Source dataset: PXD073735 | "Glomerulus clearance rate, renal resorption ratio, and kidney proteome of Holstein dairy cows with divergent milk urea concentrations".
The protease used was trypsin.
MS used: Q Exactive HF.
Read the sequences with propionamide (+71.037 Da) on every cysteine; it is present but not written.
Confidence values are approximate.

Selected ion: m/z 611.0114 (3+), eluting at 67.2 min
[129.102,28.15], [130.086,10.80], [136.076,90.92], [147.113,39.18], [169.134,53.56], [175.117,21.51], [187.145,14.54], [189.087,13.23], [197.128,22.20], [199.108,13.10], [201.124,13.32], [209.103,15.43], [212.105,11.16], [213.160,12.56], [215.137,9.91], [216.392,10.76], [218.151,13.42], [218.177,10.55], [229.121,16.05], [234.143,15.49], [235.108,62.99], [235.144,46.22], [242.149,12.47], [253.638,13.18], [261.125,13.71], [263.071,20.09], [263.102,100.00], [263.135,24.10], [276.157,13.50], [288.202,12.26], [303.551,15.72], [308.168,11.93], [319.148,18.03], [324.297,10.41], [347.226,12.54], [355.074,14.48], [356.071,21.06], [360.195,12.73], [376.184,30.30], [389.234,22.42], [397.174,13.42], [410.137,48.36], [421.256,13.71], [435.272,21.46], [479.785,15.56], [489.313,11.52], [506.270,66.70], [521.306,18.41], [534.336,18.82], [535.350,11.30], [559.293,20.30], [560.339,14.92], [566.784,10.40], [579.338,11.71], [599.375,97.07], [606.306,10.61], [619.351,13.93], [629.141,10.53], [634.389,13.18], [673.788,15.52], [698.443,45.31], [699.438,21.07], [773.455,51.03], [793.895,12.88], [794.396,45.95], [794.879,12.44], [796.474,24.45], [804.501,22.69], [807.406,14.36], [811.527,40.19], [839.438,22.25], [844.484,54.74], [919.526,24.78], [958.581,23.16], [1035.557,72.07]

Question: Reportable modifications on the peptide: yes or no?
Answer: No, there is none to report.

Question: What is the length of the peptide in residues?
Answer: It has 16 residues.

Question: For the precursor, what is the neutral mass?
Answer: 1830.012 Da = 3 × (m/z − 1.00728).

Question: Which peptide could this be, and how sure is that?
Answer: VYIIAHVPVGYLPYAR
How sure: 0.99
Competing matches: n/a

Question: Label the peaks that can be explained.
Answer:
Y immonium: 136.08
y1: 175.12
a2: 235.14
y4^2+: 253.64
b2: 263.14
internal-AHV: 308.17
internal-IAHV: 421.26
internal-IIAH: 435.27
b4: 489.31
y4: 506.27
b5: 560.34
y5: 619.35
b7: 796.47
y7: 839.44
y9: 1035.56

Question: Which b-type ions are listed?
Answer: b2, b4, b5 and b7.

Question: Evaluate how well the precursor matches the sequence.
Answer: Referenced to the computed m/z of 611.0137, the error is -3.7 ppm.

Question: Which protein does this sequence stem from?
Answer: Cyclic GMP-AMP phosphodiesterase SMPDL3A (SMPDL3A, Q3ZC91), residues 244 to 259.